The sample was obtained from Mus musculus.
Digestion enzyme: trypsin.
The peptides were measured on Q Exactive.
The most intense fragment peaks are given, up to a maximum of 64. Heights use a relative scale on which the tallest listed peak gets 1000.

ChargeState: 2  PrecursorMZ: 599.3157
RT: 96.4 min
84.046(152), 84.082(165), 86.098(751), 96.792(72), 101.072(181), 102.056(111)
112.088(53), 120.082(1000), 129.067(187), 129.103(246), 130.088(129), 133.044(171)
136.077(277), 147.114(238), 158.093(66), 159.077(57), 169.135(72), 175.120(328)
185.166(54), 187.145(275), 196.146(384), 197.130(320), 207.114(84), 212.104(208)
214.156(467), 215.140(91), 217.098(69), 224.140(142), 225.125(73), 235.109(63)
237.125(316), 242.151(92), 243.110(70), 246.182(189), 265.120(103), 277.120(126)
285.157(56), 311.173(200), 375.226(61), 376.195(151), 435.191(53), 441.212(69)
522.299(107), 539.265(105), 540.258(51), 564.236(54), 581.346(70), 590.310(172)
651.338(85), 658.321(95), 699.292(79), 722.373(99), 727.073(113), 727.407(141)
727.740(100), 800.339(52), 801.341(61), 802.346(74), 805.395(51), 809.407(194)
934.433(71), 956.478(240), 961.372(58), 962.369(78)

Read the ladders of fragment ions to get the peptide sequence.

The precursor is at m/z 599.3157, its charge is 2+, and its neutral mass is 1196.617 Da.

With water plus a proton (19.018) as the starting point, the y ladder from the C-terminus reads:
y1 147.114: +128.096 = K
y2 246.182: +99.068 = V
y3 375.226: +129.044 = E
y4 522.299: +147.073 = F
y5 651.338: +129.039 = E
y6 722.373: +71.035 = A
y7 809.407: +87.034 = S
y8 956.478: +147.071 = F
What is left from the last y ion to MH+: 241.15 = a gap that fits L/I + Q (order open)

The steps fix [gap 241.15]FSAEFEVK, where a mass stands for residues that they leave open.

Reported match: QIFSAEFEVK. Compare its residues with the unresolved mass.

241.15: QI, 241.143 by calculation
The whole peptide comes to 1196.608 Da, against 1196.617 measured.

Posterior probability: 0.99
Peak identities: 120.082 [imm(F)], 86.098 [imm(L/I)], 214.156 [a2], 129.103 [y1-H2O], 956.478 [y8], 147.114 [y1], 809.407 [y7], 246.182 [y2], 101.072 [a1], 590.310 [parent-H2O^2+], 84.082 [imm(K-NH3)], 84.046 [imm(E-H2O)], 224.140 [b2-H2O], 130.088 [y1-NH3], 277.120 [int EF], 102.056 [imm(E)], 522.299 [y4], 722.373 [y6], 658.321 [b6-H2O], 242.151 [b2], 651.338 [y5], 207.114 [int FS-CO], 225.125 [b2-NH3], 934.433 [b8-H2O], 217.098 [int FS-H2O], 235.109 [int FS], 375.226 [y3], 159.077 [int SA], 435.191 [int FSAE], 805.395 [b7-H2O]